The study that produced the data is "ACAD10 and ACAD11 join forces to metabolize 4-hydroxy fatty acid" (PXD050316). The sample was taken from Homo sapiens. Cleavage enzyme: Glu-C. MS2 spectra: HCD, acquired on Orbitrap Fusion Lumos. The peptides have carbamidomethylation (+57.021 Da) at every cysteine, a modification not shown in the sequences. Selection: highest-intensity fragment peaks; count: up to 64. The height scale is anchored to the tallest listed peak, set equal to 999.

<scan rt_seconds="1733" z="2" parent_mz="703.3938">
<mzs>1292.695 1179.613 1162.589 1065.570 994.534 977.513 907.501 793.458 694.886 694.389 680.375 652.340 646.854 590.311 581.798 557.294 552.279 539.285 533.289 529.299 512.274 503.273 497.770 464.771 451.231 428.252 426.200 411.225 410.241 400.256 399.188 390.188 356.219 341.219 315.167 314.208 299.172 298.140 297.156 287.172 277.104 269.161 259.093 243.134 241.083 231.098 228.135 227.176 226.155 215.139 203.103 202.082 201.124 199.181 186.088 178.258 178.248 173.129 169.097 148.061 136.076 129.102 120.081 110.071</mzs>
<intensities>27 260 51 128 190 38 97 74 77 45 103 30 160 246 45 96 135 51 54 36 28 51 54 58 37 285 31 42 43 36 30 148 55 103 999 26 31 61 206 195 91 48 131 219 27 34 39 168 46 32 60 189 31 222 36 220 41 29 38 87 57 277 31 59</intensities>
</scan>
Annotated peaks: 120.081 immonium F; 148.061 y1; 199.181 a2; 227.176 b2; 297.156 int(SNL-H2O); 299.172 int(LNA); 315.167 int(SNL); 341.219 b3; 451.231 y3; 497.770 y8²⁺; 533.289 y9²⁺; 552.279 y4; 581.798 y10-NH3²⁺; 590.311 y10²⁺; 646.854 y11²⁺; 680.375 y5; 694.389 prec-H2O²⁺; 694.886 prec-NH3²⁺; 793.458 y6; 907.501 y7; 977.513 y8-NH3; 994.534 y8; 1065.570 y9; 1162.589 y10-NH3; 1179.613 y10; 1292.695 y11
Peptide matches:
  ILNASNLKTFRE (prob. 0.99)
PTMs: none; Chemical formula: C62H104N18O19; Error: +0.4 ppm; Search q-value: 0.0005; From protein: Translation machinery-associated protein 16 (TMA16, Q96EY4); Position in protein: 134-145; Protein's organism: Homo sapiens; Measured neutral mass: 1404.773 Da; Termini: one end was not made by the enzyme